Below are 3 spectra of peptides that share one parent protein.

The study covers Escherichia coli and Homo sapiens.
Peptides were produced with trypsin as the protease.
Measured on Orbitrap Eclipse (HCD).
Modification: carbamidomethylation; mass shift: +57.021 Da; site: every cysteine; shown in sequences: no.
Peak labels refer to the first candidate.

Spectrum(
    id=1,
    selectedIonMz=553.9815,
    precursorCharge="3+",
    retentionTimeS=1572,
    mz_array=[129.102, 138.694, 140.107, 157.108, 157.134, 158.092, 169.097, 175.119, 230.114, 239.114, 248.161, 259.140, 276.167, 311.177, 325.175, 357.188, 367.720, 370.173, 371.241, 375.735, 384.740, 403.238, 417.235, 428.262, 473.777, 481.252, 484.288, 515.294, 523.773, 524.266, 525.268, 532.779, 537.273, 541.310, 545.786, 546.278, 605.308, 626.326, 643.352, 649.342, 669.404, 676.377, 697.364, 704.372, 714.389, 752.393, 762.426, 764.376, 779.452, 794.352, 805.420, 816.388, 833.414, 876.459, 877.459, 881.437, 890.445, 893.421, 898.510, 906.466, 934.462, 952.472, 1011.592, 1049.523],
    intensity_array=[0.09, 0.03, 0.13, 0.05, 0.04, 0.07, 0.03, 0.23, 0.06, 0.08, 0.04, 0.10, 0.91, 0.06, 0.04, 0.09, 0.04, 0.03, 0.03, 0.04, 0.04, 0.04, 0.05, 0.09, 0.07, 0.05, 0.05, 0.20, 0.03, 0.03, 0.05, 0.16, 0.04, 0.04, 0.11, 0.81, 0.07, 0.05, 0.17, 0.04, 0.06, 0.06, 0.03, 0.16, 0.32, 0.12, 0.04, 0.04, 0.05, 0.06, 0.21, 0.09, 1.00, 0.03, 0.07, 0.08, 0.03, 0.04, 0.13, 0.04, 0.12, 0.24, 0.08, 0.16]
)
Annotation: {"y1 +R": 175.119, "y3 +PV": 371.241, "y4 +G": 428.262, "y5 +S": 515.294, "y6 +Q": 643.352, "y7 +A": 714.389, "y8 +K[+56.0262]": 898.510, "y9 +L": 1011.592, "b2 +TH": 239.114, "b4 +KN": 481.252, "b6 +PA": 649.342, "b6++": 325.175, "b7 +L": 762.426, "b8++ +K[+56.0262]": 473.777, "y1-H2O": 157.108, "y1-NH3": 158.092, "y6-NH3": 626.326, "y7-NH3": 697.364, "internal-QSGP": 370.173}
Suggested sequence: THKNPALK[+56.0262]AQSGPVR, probability 90%

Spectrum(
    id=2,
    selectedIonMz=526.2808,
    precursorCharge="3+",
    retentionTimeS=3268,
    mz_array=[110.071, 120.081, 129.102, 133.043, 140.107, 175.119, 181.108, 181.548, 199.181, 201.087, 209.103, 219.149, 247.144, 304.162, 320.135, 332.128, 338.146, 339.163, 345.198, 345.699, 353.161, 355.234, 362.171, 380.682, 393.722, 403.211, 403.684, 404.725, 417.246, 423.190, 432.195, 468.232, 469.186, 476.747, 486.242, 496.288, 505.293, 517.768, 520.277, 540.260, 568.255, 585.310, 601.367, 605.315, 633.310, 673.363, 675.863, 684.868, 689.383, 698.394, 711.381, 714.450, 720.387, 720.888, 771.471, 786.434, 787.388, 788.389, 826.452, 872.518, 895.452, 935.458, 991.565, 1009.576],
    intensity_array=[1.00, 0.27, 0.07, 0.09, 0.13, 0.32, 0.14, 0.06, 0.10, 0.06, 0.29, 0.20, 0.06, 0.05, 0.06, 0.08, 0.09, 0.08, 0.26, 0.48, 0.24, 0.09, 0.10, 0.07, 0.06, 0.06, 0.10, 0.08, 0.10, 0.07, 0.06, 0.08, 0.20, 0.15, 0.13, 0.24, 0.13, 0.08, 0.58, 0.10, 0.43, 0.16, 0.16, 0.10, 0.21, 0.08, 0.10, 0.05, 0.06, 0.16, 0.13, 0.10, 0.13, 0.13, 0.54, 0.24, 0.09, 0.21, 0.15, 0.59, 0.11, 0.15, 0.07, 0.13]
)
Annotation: {"y1 +R": 175.119, "y2 +E": 304.162, "y3 +L": 417.246, "y4 +K[+56.0262]": 601.367, "y5 +L": 714.450, "y6 +G": 771.471, "y7 +T": 872.518, "y8 +H": 1009.576, "y8++": 505.293, "y11++ +EMV": 684.868, "y12++ +A": 720.387, "b2 +HA": 209.103, "b3 +E": 338.146, "b4 +M": 469.186, "b5 +V": 568.255, "b6++ +H": 353.161, "b7++ +T": 403.684, "b8++ +G": 432.195, "y8-H2O": 991.565, "y8-H2O++": 496.288, "y11-H2O++": 675.863, "y12-H2O++": 711.381, "b3-H2O": 320.135, "b8-H2O++": 423.190, "a2": 181.108, "a5": 540.260, "prec-H2O+++": 520.277, "internal-AE": 201.087, "internal-AEM": 332.128, "internal-GLK[+56.0262]": 355.234, "immonium H": 110.071, "y12++ iso1": 720.888}
Suggested sequence: HAEMVHTGLK[+56.0262]LER, probability 90%

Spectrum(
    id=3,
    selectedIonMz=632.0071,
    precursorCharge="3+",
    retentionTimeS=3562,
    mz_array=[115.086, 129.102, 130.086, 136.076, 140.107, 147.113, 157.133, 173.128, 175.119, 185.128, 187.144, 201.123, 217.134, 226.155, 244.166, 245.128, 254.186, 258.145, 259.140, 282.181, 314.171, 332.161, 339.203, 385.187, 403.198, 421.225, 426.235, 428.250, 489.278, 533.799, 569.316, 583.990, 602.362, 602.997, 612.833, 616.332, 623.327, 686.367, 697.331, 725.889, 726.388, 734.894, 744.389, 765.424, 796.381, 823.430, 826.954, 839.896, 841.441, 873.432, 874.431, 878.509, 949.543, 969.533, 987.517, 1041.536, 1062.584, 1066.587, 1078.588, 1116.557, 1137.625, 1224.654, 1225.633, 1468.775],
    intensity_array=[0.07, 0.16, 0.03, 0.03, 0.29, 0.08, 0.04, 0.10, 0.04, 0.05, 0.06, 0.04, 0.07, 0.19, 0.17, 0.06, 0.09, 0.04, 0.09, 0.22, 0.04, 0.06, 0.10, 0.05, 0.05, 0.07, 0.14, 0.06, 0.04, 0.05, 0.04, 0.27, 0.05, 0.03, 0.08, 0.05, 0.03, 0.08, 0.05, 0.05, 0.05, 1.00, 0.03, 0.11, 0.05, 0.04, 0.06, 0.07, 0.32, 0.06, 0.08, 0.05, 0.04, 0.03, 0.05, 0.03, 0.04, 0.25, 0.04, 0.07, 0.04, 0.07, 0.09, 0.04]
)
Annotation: {"y1 +K": 147.113, "y2 +P": 244.166, "y4 +PS": 428.250, "y5++ +S": 258.145, "y6 +T": 616.332, "y7 +Q": 744.389, "y8 +P": 841.441, "y8++": 421.225, "y9 +K": 969.533, "y10 +P": 1066.587, "y10++": 533.799, "y11 +A": 1137.625, "y11++": 569.316, "y12 +S": 1224.654, "y12++": 612.833, "y13++ +F": 686.367, "y14 +P": 1468.775, "y14++": 734.894, "y15++ +K[+56.0262]": 826.954, "y16+++ +P": 583.990, "y17+++ +G": 602.997, "b4": 426.235, "y1-H2O": 129.102, "y1-NH3": 130.086, "y2-H2O": 226.155, "y3-NH3": 314.171, "y8-H2O": 823.430, "y14-H2O++": 725.889, "internal-PF-CO": 217.134, "internal-PF": 245.128, "internal-PK[+56.0262]-CO": 254.186, "internal-PK[+56.0262]": 282.181, "internal-PFS": 332.161, "internal-GPK[+56.0262]": 339.203, "internal-PFSA": 403.198, "y14-H2O++ iso1": 726.388}
Suggested sequence: SGPK[+56.0262]PFSAPKPQTSPSPK, probability 90%

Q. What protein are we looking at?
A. Adenylyl cyclase-associated protein 1 (CAP1, Q01518, Homo sapiens).

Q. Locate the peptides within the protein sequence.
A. HAEMVHTGLKLER (72-84), THKNPALKAQSGPVR (280-294), SGPKPFSAPKPQTSPSPK (295-312).

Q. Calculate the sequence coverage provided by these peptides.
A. A total of 46 of 475 residues (10%).